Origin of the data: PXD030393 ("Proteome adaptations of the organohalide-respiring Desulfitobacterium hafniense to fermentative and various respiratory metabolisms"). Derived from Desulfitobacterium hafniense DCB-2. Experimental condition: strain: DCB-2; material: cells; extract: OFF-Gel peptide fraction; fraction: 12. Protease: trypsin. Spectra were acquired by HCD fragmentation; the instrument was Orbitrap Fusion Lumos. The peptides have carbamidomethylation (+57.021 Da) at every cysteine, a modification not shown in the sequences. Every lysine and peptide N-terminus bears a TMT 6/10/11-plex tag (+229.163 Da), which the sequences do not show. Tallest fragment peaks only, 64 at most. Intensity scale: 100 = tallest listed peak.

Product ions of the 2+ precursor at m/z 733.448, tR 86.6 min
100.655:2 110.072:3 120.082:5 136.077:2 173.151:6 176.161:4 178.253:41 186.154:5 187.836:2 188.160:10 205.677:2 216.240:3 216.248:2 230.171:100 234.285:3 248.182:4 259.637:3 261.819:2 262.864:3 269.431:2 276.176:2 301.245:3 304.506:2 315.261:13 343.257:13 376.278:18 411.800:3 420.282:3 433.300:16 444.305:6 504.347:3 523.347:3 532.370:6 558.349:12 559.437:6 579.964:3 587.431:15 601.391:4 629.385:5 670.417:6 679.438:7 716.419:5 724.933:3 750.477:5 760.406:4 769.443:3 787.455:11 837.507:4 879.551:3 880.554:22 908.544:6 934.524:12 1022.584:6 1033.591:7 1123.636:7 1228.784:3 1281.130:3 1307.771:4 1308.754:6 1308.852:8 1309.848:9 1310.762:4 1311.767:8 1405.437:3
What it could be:
1. LTNASAFVGK	very high
Matched intensity: 55%
Bond coverage: 9 of 9
Protein: DegV family protein (Dhaf_2314, B8FTB1)
Location: 178-187
Order taken from the database: none
What each peak is: 376.28: y1, 433.30: y2, 532.37: y3, 679.44: y4, 750.48: y5, 837.51: y6, 908.54: y7, 1022.58: y8, 1123.64: y9, 343.26: b1, 444.31: b2, 558.35: b3, 629.39: b4, 716.42: b5, 787.46: b6, 934.52: b7, 1033.59: b8, 769.44: b6-H2O, 315.26: a1, 601.39: a4, 724.93: precursor-NH3(2+), 120.08: imm F, 230.17: whole tag